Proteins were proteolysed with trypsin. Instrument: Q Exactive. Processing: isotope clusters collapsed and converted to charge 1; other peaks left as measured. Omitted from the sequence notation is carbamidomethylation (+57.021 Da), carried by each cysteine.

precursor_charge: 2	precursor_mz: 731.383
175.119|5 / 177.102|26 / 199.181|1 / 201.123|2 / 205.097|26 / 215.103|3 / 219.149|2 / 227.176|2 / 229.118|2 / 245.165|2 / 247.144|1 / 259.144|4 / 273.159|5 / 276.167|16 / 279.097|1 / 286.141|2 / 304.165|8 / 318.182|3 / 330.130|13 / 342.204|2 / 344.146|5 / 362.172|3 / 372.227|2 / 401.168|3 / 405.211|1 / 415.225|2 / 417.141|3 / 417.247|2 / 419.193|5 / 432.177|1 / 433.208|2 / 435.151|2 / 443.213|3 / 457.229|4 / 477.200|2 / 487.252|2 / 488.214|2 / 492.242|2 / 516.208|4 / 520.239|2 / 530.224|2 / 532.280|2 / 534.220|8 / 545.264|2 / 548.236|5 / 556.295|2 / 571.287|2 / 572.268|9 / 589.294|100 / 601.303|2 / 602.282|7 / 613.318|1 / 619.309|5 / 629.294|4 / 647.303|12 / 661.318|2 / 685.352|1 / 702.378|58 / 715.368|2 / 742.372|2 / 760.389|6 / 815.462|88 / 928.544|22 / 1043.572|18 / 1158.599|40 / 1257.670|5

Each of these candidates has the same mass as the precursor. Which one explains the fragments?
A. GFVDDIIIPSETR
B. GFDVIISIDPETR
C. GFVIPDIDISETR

Selected: A, GFVDDIIIPSETR.

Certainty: 99%
Fragment annotation: y1 at 175.119; a2 at 177.102; internal II-CO at 199.181; internal DI-CO at 201.123; b2 at 205.097; internal VD at 215.103; internal FV-CO at 219.149; internal II at 227.176; internal DI at 229.118; internal FV at 247.144; y2-NH3 at 259.144; y2 at 276.167; b3 at 304.165; internal VDD at 330.130; internal DII at 342.204; internal DDI at 344.146; internal FVD at 362.172; y3 at 405.211; b4 at 419.193; internal VDDI at 443.213; internal DDII at 457.229; internal FVDD at 477.200; y4 at 492.242; b5-H2O at 516.208; b5 at 534.220; y5-H2O at 571.287; y5-NH3 at 572.268; y5 at 589.294; a6 at 619.309; b6-H2O at 629.294; b6 at 647.303; y6-NH3 at 685.352; y6 at 702.378; b7-H2O at 742.372; b7 at 760.389; y7 at 815.462; y8 at 928.544; y9 at 1043.572; y10 at 1158.599; y11 at 1257.670